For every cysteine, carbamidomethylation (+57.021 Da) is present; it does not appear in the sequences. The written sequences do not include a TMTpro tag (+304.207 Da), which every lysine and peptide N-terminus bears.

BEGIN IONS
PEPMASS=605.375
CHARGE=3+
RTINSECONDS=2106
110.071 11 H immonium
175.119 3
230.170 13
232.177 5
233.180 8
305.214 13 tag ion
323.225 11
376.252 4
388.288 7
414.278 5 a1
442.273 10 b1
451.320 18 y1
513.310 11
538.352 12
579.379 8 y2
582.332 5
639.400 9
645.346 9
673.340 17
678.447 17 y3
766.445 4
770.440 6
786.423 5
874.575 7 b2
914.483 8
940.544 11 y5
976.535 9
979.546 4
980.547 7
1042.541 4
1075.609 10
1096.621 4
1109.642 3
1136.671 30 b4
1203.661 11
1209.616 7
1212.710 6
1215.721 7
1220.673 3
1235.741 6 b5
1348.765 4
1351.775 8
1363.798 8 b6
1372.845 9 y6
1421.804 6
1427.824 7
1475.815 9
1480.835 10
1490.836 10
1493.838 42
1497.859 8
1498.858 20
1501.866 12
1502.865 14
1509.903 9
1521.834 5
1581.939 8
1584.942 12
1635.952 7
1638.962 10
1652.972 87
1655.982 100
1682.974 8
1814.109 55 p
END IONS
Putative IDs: {"HKFDVQK": "98%"}
PTMs: only the fixed ones
Calculated mass: 1813.1032 Da
Share of listed intensity explained: 25%
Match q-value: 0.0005
Measured neutral mass: 1813.103 Da
Order not fixed by the main ion series: F3-D4

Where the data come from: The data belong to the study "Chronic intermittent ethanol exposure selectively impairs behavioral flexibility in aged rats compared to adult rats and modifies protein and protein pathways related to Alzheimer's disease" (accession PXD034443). The origin of the sample is Rattus norvegicus. Digestion enzyme: trypsin. The mass spectrometer was Q Exactive HF.